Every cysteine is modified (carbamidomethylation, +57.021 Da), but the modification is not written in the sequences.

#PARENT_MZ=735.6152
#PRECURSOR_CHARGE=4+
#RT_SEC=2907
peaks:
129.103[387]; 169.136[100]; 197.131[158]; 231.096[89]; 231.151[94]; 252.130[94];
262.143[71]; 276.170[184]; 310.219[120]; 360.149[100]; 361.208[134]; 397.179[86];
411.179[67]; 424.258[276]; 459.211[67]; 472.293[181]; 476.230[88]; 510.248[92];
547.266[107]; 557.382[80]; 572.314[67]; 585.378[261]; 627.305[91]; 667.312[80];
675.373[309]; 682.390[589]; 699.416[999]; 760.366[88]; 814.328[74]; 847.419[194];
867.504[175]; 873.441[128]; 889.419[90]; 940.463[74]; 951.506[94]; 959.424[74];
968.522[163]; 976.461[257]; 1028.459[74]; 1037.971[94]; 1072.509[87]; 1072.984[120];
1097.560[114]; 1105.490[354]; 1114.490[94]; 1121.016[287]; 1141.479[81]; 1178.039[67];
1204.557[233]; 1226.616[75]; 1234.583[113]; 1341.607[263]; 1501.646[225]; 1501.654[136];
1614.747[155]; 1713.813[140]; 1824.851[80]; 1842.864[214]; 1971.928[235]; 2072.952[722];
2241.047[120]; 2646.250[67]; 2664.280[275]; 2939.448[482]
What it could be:
#1 KFPVLNPATEEVICHVEEGDKADVDK (99%)
Modified residues: only the fixed ones
Formula: C128H203N33O44S
Precursor mass error: -2.2 ppm
Backbone bonds with an ion: 21 of 25
Residues whose order the peaks leave open: K1-F2, P3-V4, G19-D20, D25-K26
Labelled peaks: 699.42: b6 | 2072.95: y18 | 682.39: b6-NH3 | 2939.45: precursor | 129.10: y1-H2O | 1105.49: y10 | 675.37: y6 | 1121.02: y20²⁺ | 424.26: int. PVLN | 2664.28: y24 | 1341.61: y12 | 585.38: b5 | 976.46: y9 | 1971.93: y17 | 1204.56: y11 | 1842.86: y16 | 847.42: y8 | 276.17: b2 | 472.29: b4 | 867.50: b8 | 1614.75: y14 | 1713.81: y15 | 1501.65: y13 | 361.21: y3 | 2241.05: y20 | 1234.58: y22²⁺ | 547.27: y5 | 510.25: int. VICH | 231.10: int. TE | 476.23: y4 | 1072.51: y19²⁺ | 557.38: a5 | 1824.85: y16-H2O | 959.42: y9-NH3 | 1028.46: y18-NH3²⁺ | 262.14: y2 | 2646.25: y24-H2O | 411.18: int. ICH | 459.21: y4-NH3 | 1178.04: y21²⁺

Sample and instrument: Cleavage enzyme: trypsin.